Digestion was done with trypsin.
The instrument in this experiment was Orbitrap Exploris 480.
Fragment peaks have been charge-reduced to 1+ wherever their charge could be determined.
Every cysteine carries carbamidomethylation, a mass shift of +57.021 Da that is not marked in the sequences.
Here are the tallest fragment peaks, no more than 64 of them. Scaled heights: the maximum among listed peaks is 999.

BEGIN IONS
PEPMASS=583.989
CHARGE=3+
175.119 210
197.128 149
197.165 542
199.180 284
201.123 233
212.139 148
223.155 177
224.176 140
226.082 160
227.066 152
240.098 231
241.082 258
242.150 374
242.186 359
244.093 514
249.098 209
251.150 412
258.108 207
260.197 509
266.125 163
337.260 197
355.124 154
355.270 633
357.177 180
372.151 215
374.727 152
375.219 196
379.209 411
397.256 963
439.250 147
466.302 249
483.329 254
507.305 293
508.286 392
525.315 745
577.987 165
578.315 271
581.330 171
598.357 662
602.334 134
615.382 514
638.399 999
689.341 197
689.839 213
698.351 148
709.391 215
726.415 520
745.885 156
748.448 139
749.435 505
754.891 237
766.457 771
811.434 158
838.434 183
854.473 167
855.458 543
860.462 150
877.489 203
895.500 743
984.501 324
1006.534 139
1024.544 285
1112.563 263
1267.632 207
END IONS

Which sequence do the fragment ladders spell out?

Precursor at m/z 583.989 and 3+, hence neutral mass 1748.945 Da.

y series, read from the C-terminus, starting from water plus a proton (19.018):
y2 260.197: +241.179 = a gap (could be K + L/I, in either order)
y3 397.256: +137.059 = H
y4 525.315: +128.059 = Q
y5 638.399: +113.084 = L/I
y6 766.457: +128.058 = Q
y7 895.500: +129.043 = E
y8 1024.544: +129.044 = maybe E
y10 1267.632: +243.088 = a gap (could be D + Q, or E + N, or G + W, in either order)
Difference between MH+ and the last y ion: 482.32 = a gap of unknown composition

b series, read from the N-terminus, starting from a proton (1.007):
b2 242.186: +241.179 = a gap (could be K + L/I, in either order)
b3 355.270: +113.084 = L/I
b4 483.329: +128.059 = Q
b5 598.357: +115.028 = D
b6 726.415: +128.058 = Q
b7 855.458: +129.043 = maybe E
b8 984.501: +129.043 = E
b9 1112.563: +128.062 = Q

These singly charged ions give only part of the sequence: <gap 241.179>LQDQ<gap 129.043>EQLQH<gap 241.179>. I and L are not distinguished.

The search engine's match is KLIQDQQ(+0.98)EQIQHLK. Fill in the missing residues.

The gap of 241.179 is KL, calculated 241.179.
The gap of 129.043 is Q(+0.98), calculated 129.043.
The gap of 241.179 is LK, calculated 241.179.
Calculated mass 1748.942 Da; observed 1748.945 Da.

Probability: 99%
Fragment matches: 260.197 (y2), 397.256 (y3), 525.315 (y4), 638.399 (y5), 766.457 (y6), 895.500 (y7), 1024.544 (y8), 1267.632 (y10), 698.351 (y11++), 754.891 (y12++), 811.434 (y13++), 242.186 (b2), 355.270 (b3), 483.329 (b4), 598.357 (b5), 726.415 (b6), 855.458 (b7), 984.501 (b8), 1112.563 (b9), 745.885 (b12++), 507.305 (y4-H2O), 508.286 (y4-NH3), 749.435 (y6-NH3), 375.219 (y6-NH3++), 877.489 (y7-H2O), 439.250 (y7-H2O++), 1006.534 (y8-H2O), 689.341 (y11-H2O++), 689.839 (y11-NH3++), 224.176 (b2-H2O), 337.260 (b3-H2O), 466.302 (b4-NH3), 581.330 (b5-NH3), 709.391 (b6-NH3), 838.434 (b7-NH3), 577.987 (p-H2O+++), 578.315 (p-NH3+++), 223.155 (int HL-CO), 242.150 (int IQ), 244.093 (int QD), 251.150 (int HL), 258.108 (int QQ(+0.98)), 266.125 (int QH), 357.177 (int IQD), 372.151 (int QDQ), 379.209 (int IQH)